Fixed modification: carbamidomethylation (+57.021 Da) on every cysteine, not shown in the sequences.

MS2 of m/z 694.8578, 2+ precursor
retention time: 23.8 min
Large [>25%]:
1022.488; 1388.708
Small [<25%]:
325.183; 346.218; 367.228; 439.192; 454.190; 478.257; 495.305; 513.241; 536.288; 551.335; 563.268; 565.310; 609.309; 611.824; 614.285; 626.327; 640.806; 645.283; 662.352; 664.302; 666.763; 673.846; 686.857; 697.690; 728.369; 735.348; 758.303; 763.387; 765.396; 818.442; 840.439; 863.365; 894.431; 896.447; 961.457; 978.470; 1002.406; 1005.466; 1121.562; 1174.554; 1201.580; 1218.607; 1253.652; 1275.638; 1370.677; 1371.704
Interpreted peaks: 325.183 is int PVQ, 367.228 is b4, 478.257 is b5-NH3, 609.309 is b6-NH3, 626.327 is b6, 662.352 is y6, 763.387 is y7, 894.431 is y8, 1005.466 is y9-NH3, 1022.488 is y9, 1121.562 is y10, 1201.580 is y11-NH3, 1218.607 is y11, 1275.638 is y12, 1388.708 is parent
Putative peptide: LGPVQMTTDTAVR (prob. 99%)
PTMs: none
Monoisotopic mass: 1387.7129 Da
Error: -8.6 ppm
Explained intensity: 76%
Cleavages seen: 7 of 12
Neutral mass: 1387.701 Da
Stretches of unproven order: T8-R13

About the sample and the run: The sample is from Periconia digitata. Sample details: strain: Y3 (CNCM I-4278); material: mycelium. The protease used was trypsin. Acquired on timsTOF Pro.